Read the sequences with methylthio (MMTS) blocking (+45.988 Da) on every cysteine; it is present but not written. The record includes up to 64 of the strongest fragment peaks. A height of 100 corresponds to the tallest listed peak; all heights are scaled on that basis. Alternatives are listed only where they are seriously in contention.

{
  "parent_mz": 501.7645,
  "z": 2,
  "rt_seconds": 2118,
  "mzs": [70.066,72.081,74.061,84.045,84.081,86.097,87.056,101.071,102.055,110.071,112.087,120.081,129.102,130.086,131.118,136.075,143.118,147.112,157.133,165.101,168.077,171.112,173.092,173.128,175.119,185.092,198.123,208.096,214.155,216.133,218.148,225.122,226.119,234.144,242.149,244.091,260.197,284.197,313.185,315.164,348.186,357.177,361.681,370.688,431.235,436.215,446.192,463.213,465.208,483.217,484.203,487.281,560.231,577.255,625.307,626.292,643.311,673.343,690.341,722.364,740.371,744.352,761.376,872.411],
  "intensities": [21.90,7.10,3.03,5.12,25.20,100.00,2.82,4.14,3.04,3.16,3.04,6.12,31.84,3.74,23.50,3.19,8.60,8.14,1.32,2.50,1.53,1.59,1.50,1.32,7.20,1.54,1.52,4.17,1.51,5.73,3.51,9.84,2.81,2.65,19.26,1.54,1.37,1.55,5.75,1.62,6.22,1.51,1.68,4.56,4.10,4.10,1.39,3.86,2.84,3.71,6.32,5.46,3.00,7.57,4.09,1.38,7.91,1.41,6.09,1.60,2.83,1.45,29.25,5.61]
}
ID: LQALNDNSK - 0.99
PTMs: none | Elemental formula: C41H71N13O16 | Calculated monoisotopic mass: 1001.5142 Da | Precursor mass error: +0.3 ppm | Organism: Saccharomyces cerevisiae | Order taken from the database: L1-Q2
Ion assignments: immonium Q-NH3 (84.045), immonium K-NH3 (84.081), immonium L/I (86.097), immonium N (87.056), immonium Q (101.071), y1-H2O (129.102), y1-NH3 (130.086), y1 (147.112), a2 (214.155), y2-H2O (216.133), b2-NH3 (225.122), y2 (234.144), b2 (242.149), b3 (313.185), y3 (348.186), y8-H2O^2 (436.215), y4 (463.213), y5-NH3 (560.231), y5 (577.255), y6 (690.341), y7-NH3 (744.352), y7 (761.376), y8-NH3 (872.411)

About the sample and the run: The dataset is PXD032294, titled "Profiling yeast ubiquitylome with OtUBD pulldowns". Species: Saccharomyces cerevisiae. Digestion: trypsin. Mass spectrometer used: Q Exactive.